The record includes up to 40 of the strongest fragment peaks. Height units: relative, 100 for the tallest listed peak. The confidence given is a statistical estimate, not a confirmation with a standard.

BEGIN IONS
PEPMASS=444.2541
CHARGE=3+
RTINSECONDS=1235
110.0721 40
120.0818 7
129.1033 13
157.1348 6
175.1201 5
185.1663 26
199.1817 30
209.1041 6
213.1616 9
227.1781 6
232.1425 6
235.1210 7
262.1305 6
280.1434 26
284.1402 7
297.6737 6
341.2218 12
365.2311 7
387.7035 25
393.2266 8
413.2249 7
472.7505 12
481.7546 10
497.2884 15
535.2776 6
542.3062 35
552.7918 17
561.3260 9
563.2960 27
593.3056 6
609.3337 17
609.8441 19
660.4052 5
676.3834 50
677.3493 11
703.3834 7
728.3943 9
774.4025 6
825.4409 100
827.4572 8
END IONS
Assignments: {"y1 +R": 175.1201, "y5": 542.3062, "y6 +W": 728.3943, "y7 +P": 825.4409, "y7^2+": 413.2249, "y8^2+ +H": 481.7546, "y10^2+ +AA": 552.7918, "y11^2+ +L": 609.3337, "b2 +LL": 227.1781, "a2": 199.1817, "internal-AH": 209.1041, "internal-HP": 235.1210, "internal-AAH": 280.1434, "internal-PW": 284.1402, "internal-LAAH": 393.2266, "imm(H)": 110.0721}
Best hit: LLAAHPWPGNVR, 0.99
PTMs: none; Monoisotopic mass: 1329.7306 Da; Precursor mass error: +7.4 ppm; Intensity explained: 52%; Backbone bonds with an ion: 7 of 11; From protein: Sigma-54-dependent Fis family transcriptional regulator (C3Y92_11790, A0A4P6HML0); Position in protein: 352-363; Precursor neutral mass: 1329.740 Da; Order taken from the database: P8-V11

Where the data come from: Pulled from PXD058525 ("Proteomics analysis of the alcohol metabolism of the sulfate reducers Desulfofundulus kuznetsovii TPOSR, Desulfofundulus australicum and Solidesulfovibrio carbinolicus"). The protease used was trypsin. Fragmentation was carried out by HCD, with Orbitrap Exploris 480 as the instrument.